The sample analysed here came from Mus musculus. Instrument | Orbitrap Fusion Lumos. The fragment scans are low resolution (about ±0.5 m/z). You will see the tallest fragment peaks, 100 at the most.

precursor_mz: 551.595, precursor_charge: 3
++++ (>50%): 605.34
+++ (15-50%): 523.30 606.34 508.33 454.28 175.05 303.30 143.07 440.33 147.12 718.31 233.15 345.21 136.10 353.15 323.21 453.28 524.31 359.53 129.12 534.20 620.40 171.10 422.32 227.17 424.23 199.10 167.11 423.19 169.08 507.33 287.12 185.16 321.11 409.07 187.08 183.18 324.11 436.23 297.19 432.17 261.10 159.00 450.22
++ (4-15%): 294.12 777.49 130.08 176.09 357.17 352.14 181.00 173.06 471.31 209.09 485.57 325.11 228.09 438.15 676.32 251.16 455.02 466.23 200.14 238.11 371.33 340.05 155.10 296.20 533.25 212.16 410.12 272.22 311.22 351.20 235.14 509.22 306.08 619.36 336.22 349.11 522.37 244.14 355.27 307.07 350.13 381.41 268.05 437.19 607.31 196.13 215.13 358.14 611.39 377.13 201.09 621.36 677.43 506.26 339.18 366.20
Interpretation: GLGS[Phospho]PEPGTTAPYLGR, 0.95
Mods: phosphorylation on S4; Formula: C69H110N19O26P; Calculated monoisotopic mass: 1651.7607 Da; Matched intensity: 27%; Precursor neutral mass: 1651.763 Da
What each peak is:
175.05 y1+
345.21 y3+
508.33 y4+
605.34 y5+
303.30 y5++
676.32 y6+
777.49 y7+
171.10 b2+
718.31 b7+
297.19 b4-H3PO4+
377.13 b4-H2O+
523.30 b6-H3PO4+
143.07 a2+
136.10 Imm-Y
509.22 y4+ M+1
606.34 y5+ M+1